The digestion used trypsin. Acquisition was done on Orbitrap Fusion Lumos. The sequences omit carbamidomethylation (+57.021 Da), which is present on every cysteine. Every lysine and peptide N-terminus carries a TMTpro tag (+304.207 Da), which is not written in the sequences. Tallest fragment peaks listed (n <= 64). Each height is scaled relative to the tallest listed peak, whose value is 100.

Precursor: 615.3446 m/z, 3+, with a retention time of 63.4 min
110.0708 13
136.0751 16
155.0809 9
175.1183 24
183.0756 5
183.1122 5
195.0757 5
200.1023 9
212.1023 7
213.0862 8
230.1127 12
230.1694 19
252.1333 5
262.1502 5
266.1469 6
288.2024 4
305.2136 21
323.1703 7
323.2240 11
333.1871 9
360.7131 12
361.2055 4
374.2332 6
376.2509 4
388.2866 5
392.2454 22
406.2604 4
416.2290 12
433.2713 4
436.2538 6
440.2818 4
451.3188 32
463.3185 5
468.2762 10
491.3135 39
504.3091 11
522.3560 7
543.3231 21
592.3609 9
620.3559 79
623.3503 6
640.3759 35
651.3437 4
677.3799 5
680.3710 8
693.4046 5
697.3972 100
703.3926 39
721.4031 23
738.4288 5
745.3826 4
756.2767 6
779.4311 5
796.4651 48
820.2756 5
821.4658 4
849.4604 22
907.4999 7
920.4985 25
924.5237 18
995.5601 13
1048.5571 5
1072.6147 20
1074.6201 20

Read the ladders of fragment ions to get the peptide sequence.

The precursor's neutral mass is 1843.012 Da, given m/z 615.3446 and charge 3+.

y series | from C-terminus | start H2O + H+ (19.018):
y1 175.1183: +156.1005 = R
y2 262.1502: +87.0319 = S
y(n) 543.3231: +281.1729 = residues left unassigned
y(n) 640.3759: +97.0528 = P
y(n) 697.3972: +57.0213 = G
y(n) 796.4651: +99.0679 = V
y(n) 924.5237: +128.0586 = Q
y(n) 995.5601: +71.0364 = A
From the final y ion to the whole peptide (MH+): 848.46 = residues left unassigned

b series (read from the N-terminus; start 1.007, a proton):
b1 392.2454: +391.2381 = S with the terminal +304.21
b2 491.3135: +99.0681 = V
b3 620.3559: +129.0424 = E
b4 721.4031: +101.0472 = T
b5 849.4604: +128.0573 = Q
b6 920.4985: +71.0381 = A
b7 1048.5571: +128.0586 = Q

So far the sequence reads SVETQAQVGP<gap 281.1729>SR, with masses in place of the unread parts.

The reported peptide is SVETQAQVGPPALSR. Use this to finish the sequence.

- PAL: calculated 281.174, observed 281.1729
Calculated mass 1843.012 Da; observed 1843.012 Da.

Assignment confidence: 99%
Peak identities: internal GP at 155.0809; y1 at 175.1183; internal QA at 200.1023; internal TQ-H2O at 212.1023; internal TQ at 230.1127; internal GPP at 252.1333; y2 at 262.1502; internal PPA at 266.1469; whole tag at 305.2136; internal GPPA at 323.1703; b1 at 392.2454; a2 at 463.3185; b2 at 491.3135; y5 at 543.3231; a3 at 592.3609; b3 at 620.3559; y6-NH3 at 623.3503; y6 at 640.3759; y7-NH3 at 680.3710; a4 at 693.4046; y7 at 697.3972; b4-H2O at 703.3926; b4 at 721.4031; y8 at 796.4651; a5 at 821.4658; b5 at 849.4604; y9-NH3 at 907.4999; b6 at 920.4985; y9 at 924.5237; y10 at 995.5601; b7 at 1048.5571